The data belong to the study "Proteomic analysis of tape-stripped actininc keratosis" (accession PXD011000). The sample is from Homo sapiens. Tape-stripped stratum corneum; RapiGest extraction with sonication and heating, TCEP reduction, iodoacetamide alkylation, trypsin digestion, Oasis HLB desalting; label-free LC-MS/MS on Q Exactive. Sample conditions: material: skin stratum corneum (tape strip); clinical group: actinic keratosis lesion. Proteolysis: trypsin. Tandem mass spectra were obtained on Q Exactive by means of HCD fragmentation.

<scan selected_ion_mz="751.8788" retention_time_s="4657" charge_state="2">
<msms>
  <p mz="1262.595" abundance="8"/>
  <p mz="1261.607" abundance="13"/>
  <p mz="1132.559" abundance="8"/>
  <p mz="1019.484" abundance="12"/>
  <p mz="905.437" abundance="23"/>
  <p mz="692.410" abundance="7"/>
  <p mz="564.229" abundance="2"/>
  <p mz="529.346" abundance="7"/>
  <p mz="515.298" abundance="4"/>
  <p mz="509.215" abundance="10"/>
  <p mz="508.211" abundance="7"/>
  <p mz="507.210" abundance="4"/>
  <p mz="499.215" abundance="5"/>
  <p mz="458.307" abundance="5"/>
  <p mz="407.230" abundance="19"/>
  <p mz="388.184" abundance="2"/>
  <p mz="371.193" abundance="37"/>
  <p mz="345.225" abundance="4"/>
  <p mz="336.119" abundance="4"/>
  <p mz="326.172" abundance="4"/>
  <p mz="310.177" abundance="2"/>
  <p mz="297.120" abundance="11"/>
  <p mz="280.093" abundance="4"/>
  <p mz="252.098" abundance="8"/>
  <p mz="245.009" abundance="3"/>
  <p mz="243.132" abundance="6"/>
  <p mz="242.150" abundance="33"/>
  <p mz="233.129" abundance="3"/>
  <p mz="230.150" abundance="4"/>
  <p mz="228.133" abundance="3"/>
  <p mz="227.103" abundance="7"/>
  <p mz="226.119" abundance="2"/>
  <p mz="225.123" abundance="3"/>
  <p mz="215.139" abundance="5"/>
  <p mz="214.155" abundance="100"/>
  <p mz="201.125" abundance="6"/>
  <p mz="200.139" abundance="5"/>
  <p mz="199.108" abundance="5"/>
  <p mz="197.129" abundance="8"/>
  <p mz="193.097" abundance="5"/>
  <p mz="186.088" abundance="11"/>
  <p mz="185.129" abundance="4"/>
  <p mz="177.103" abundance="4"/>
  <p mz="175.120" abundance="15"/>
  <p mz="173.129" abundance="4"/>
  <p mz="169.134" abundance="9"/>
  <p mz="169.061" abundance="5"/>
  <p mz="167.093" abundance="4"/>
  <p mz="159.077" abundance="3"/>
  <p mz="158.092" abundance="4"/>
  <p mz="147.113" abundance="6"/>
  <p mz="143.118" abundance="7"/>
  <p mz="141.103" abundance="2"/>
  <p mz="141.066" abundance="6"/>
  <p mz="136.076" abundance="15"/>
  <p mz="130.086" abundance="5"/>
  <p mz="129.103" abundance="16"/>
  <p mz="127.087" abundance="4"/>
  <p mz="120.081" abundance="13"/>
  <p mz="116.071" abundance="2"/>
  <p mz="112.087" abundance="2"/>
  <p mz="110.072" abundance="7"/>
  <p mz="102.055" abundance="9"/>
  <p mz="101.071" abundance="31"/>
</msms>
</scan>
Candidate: (cam)-AIEINPDSAQPYK
Probability: 70%
Other possibilities: n/a
Neutral mass: 1501.743 Da
Interpreted peaks: 147.113 y1, 310.177 y2, 407.230 y3, 905.437 y8, 1019.484 y9, 1132.559 y10, 1261.607 y11, 242.150 b2, 371.193 b3, 129.103 y1-H2O, 130.086 y1-NH3, 101.071 a1, 214.155 a2, 141.066 int SA-H2O, 159.077 int SA, 200.139 int IN-CO, 226.119 int QP, 228.133 int IN, 499.215 int PDSAQ, 102.055 E immonium, 136.076 Y immonium